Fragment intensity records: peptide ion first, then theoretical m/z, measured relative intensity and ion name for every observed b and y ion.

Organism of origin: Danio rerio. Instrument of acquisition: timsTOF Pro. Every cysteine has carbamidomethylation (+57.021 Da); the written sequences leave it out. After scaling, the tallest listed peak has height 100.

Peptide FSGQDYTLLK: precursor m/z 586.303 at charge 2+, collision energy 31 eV
235.1077 [36.8] = b2
260.1969 [29.9] = y2
292.1292 [20.1] = b3
373.2809 [26.4] = y3
420.1878 [25.0] = b4
474.3286 [9.0] = y4
535.2147 [38.9] = b5
637.3920 [35.4] = y5
698.2780 [38.2] = b6
752.4189 [36.8] = y6
799.3257 [29.9] = b7
880.4775 [30.6] = y7
912.4098 [10.4] = b8
937.4989 [100.0] = y8
1024.5310 [88.2] = y9
1025.4939 [21.5] = b9

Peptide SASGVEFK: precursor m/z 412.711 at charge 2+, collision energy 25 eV
294.1812 [22.9] = y2
402.1983 [18.2] = b5
423.2238 [73.8] = y3
522.2922 [59.8] = y4
531.2409 [11.2] = b6
579.3137 [48.6] = y5
666.3457 [100.0] = y6
737.3828 [4.2] = y7

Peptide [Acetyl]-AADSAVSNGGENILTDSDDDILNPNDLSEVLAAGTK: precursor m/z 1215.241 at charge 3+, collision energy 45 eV
248.1605 [21.3] = y2
300.1190 [21.3] = b3
305.1819 [33.9] = y3
376.2191 [39.1] = y4
387.1510 [13.2] = b4
447.2562 [44.8] = y5
458.1881 [38.5] = b5
557.2566 [100.0] = b6
560.3402 [21.3] = y6
644.2886 [29.3] = b7
657.8486 [33.3] = y13^2+
659.4086 [12.6] = y7
714.8701 [73.6] = y14^2+
758.3315 [5.2] = b8
771.4121 [14.9] = y15^2+
788.4512 [6.9] = y8
815.3530 [13.2] = b9
827.9542 [28.7] = y16^2+
872.3745 [21.3] = b10
875.4833 [26.4] = y9
988.5673 [33.3] = y10
1001.4171 [25.9] = b11
1044.0106 [13.2] = y20^2+
1101.5240 [25.9] = y21^2+
1152.0479 [12.1] = y22^2+
1208.5900 [5.2] = y23^2+
1217.6372 [5.2] = y12
1228.5441 [5.7] = b13
1314.6899 [5.7] = y13
1322.1534 [36.2] = y25^2+
1443.6962 [21.8] = y28^2+
1544.2336 [27.6] = y30^2+

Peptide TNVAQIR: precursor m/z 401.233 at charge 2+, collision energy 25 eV
216.0979 [5.9] = b2
288.2030 [4.2] = y2
315.1663 [11.3] = b3
386.2034 [3.8] = b4
416.2616 [52.5] = y3
487.2987 [68.9] = y4
586.3671 [100.0] = y5
700.4100 [25.2] = y6

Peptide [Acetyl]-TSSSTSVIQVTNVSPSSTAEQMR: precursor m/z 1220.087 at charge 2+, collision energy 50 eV
306.1594 [73.8] = y2
318.1296 [38.5] = b3
405.1616 [50.8] = b4
434.2180 [45.9] = y3
506.2093 [32.8] = b5
563.2606 [41.0] = y4
593.2413 [34.4] = b6
634.2977 [21.3] = y5
692.3098 [46.7] = b7
735.3454 [7.4] = y6
805.3938 [100.0] = b8
822.3774 [7.4] = y7
909.4095 [7.4] = y8
933.4524 [29.5] = b9
1006.4622 [47.5] = y9
1032.5208 [55.8] = b10
1093.4943 [91.0] = y10
1133.5685 [35.3] = b11
1192.5626 [8.2] = y11
1306.6056 [9.0] = y12
1346.6798 [26.2] = b13
1407.6533 [7.4] = y13

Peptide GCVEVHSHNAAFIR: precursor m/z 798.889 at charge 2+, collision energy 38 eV
218.0594 [6.3] = b2
288.2030 [11.5] = y2
317.1278 [37.1] = b3
435.2714 [11.6] = y3
446.1704 [31.0] = b4
506.3085 [8.4] = y4
545.2388 [14.4] = b5
577.3456 [7.3] = y5
682.2977 [39.6] = b6
691.3886 [16.2] = y6
769.3298 [10.2] = b7
828.4475 [41.7] = y7
906.3887 [1.9] = b8
915.4796 [100.0] = y8
1020.4316 [6.3] = b9
1052.5385 [76.8] = y9
1091.4688 [2.4] = b10
1151.6068 [14.1] = y10
1162.5059 [1.6] = b11
1280.6494 [0.7] = y11
1309.5742 [4.2] = b12
1379.7179 [0.7] = y12
1422.6583 [1.5] = b13

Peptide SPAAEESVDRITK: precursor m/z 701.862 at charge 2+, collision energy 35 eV
248.1605 [46.0] = y2
256.1292 [100.0] = b3
327.1663 [89.8] = b4
361.2445 [21.7] = y3
456.2089 [46.5] = b5
517.3456 [46.5] = y4
585.2515 [17.7] = b6
632.3726 [31.0] = y5
672.2835 [8.9] = b7
731.4410 [43.8] = y6
771.3519 [16.8] = b8
818.4730 [14.6] = y7
886.3788 [46.9] = b9
947.5156 [32.7] = y8
1042.4800 [15.0] = b10
1076.5582 [39.4] = y9
1147.5953 [5.3] = y10
1155.5641 [16.8] = b11
1218.6324 [27.4] = y11
1256.6117 [22.6] = b12

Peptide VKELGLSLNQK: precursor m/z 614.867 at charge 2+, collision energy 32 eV
228.1707 [31.5] = b2
357.2133 [43.8] = b3
389.2143 [39.0] = y3
470.2973 [61.6] = b4
502.2984 [43.1] = y4
527.3188 [24.7] = b5
589.3304 [67.1] = y5
640.4028 [29.4] = b6
702.4145 [24.0] = y6
727.4349 [27.4] = b7
759.4359 [100.0] = y7
840.5189 [7.5] = b8
872.5200 [34.9] = y8
954.5618 [19.2] = b9
1001.5626 [50.7] = y9
1082.6205 [12.3] = b10
1129.6576 [13.7] = y10

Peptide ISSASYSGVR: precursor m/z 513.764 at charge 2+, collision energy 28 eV
201.1234 [3.2] = b2
288.1554 [18.9] = b3
331.2088 [23.8] = y3
418.2408 [26.0] = y4
446.2245 [7.3] = b5
581.3042 [17.8] = y5
668.3362 [41.9] = y6
739.3734 [2.7] = y7
826.4053 [35.7] = y8
913.4374 [100.0] = y9

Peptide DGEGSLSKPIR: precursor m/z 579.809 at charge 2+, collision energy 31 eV
288.2030 [80.9] = y2
302.0983 [46.9] = b3
359.1198 [43.5] = b4
385.2558 [83.5] = y3
446.1518 [93.1] = b5
513.3508 [100.0] = y4
559.2358 [25.2] = b6
600.3828 [93.1] = y5
646.2679 [34.8] = b7
713.4669 [42.6] = y6
774.3628 [35.6] = b8
800.4988 [40.9] = y7
857.5203 [33.9] = y8
871.4156 [7.8] = b9
986.5629 [27.8] = y9